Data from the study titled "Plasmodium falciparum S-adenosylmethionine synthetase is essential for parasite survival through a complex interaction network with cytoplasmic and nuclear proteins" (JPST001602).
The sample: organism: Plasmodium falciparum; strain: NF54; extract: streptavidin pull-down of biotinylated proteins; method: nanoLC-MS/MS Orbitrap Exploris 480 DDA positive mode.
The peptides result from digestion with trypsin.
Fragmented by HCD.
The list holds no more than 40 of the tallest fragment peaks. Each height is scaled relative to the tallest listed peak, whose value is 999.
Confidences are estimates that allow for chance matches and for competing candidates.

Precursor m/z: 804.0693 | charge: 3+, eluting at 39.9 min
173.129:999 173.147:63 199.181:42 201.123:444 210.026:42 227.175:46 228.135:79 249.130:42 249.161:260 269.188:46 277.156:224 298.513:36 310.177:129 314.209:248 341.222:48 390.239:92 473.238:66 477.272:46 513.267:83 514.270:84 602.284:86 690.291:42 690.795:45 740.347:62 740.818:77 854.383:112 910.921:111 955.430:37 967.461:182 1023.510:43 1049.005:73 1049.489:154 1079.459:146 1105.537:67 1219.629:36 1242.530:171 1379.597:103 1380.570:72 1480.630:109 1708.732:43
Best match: SILYLLNLTHYSSSTDEYYK
Probability: 0.99
PTMs: none; Formula: C111H164N24O36; Monoisotopic mass: 2409.1740 Da; Error: +5.0 ppm; Intensity explained: 83%; Bond coverage: 12 of 19; Measured neutral mass: 2409.186 Da
Assignments: a2 (173.129), int(IL-CO) (199.181), b2 (201.123), int(IL) (227.175), int(LN) (228.135), int(LY-CO) (249.161), int(LY) (277.156), y2 (310.177), b3 (314.209), int(LLN) (341.222), int(ILY) (390.239), y3 (473.238), b4 (477.272), y4 (602.284), y11 2+ (690.291), y11 2+ 13C (690.795), y12 2+ (740.818), y14 2+ (854.383), y15 2+ (910.921), y16 2+ (967.461), y17 2+ (1049.005), y9 (1079.459), y18 2+ (1105.537), y10 (1242.530), y11 (1379.597), y12 (1480.630)